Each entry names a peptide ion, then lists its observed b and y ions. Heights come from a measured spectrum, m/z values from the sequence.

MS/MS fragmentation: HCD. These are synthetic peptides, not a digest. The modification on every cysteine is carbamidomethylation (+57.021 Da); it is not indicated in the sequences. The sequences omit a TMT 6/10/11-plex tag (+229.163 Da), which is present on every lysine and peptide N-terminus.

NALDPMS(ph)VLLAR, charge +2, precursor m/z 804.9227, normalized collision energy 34
175.119 16 y1
246.156 5 y2
344.213 12 b1
359.240 5 y3
415.250 15 b2
472.324 4 y4
528.334 11 b3
571.393 9 y5
643.361 100 b4
871.455 1 b6
966.484 8 y8

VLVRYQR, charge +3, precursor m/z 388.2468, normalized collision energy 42
175.119 55 y1
303.178 13 y2
311.675 2 y4^2
329.239 100 b1
349.250 19 b4^2
361.209 4 y5^2
417.751 11 y6^2
430.781 1 b5^2
442.323 57 b2
466.241 26 y3
494.811 3 b6^2
541.391 9 b3
834.494 1 y6

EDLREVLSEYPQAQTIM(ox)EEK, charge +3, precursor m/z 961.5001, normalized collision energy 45
253.163 9 y2^2
359.213 23 b1
372.216 11 b4^2
376.276 73 y1
391.202 1 y4^2
436.737 15 b5^2
474.240 100 b2
486.272 11 b6^2
505.318 51 y2
542.814 12 b7^2
586.330 24 b8^2
587.324 20 b3
634.361 37 y3
650.851 68 b9^2
732.383 28 b10^2
743.425 8 b4
780.909 14 b11^2
781.396 16 y4
844.938 18 b12^2
872.468 10 b5
880.457 6 b13^2
894.480 3 y5
971.536 7 b6
995.528 2 y6
1084.620 7 b7
1148.588 1 y17^2
1171.652 9 b8
1300.695 43 b9
1419.735 2 y10
1463.758 11 b10

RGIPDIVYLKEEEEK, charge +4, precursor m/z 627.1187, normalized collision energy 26
222.150 1 b2^2
278.692 4 b3^2
376.276 5 y1
384.732 100 b5^2
441.274 16 b6^2
454.934 1 y7^3
490.808 35 b7^2
505.318 8 y2
509.289 6 y8^3
538.676 14 b10^3
542.311 2 y9^3
556.377 1 b3
572.340 16 b8^2
581.690 12 b11^3
624.705 17 b12^3
625.356 26 y6^2
628.882 8 b9^2
634.361 9 y3
650.699 1 y12^3
667.719 8 b13^3
681.898 19 y7^2
710.733 2 b14^3
763.429 36 y8^2
768.457 2 b5
812.964 11 y9^2
869.506 36 y10^2
881.541 3 b6
892.446 4 y5
927.019 1 y11^2
975.545 2 y12^2
980.609 3 b7

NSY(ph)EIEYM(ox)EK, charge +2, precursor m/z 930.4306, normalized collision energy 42
344.213 100 b1
376.276 85 y1
431.245 53 b2
505.318 43 y2
674.275 14 b3
803.317 81 b4
815.417 7 y4
916.401 38 b5
1045.444 41 b6
1208.507 7 b7